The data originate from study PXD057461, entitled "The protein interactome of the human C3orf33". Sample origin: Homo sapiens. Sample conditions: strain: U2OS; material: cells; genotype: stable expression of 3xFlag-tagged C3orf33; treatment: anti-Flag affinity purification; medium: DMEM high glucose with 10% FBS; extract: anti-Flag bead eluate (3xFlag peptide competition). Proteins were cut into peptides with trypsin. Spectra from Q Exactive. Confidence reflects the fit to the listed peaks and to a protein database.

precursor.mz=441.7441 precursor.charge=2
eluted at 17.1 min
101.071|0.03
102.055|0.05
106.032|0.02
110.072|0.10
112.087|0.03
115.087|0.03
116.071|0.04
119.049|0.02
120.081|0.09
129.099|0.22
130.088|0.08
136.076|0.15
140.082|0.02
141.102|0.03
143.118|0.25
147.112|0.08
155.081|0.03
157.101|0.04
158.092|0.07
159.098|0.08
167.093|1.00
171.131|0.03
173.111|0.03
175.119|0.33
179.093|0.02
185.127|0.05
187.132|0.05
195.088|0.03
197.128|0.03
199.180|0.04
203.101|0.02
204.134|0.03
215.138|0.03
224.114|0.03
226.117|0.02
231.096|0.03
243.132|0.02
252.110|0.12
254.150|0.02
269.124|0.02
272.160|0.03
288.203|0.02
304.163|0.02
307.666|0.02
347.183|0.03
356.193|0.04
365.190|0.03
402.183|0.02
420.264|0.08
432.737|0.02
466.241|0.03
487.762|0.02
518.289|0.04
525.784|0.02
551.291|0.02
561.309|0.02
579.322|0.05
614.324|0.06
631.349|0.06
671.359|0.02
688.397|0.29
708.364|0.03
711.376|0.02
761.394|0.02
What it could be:
1. H[+57.0215]GLTLER (0.75)
2. [+57.0215]-HGLTLER (0.15)
The site of the modification is ambiguous.
Protein: Enhancer of mRNA-decapping protein 3 (EDC3, Q96F86); Taxon: Homo sapiens; Observed mass: 881.474 Da
Peak annotations for the leading candidate: a1 167.093 | y1 175.119 | y6 688.397 | b2 252.110 | imm. H 110.072 | y1-NH3 158.092 | imm. E 102.055 | b5 579.322 | y4 518.289 | b3-H2O 347.183 | imm. R-NH3 112.087 | a2 224.114 | b3 365.190 | b4 466.241 | int(GLT) 272.160 | int(LT) 215.138 | int(LT-H2O) 197.128 | b6 708.364 | p-H2O++ 432.737 | int(GLT-H2O) 254.150 | y2 304.163 | b5-H2O 561.309 | int(LE) 243.132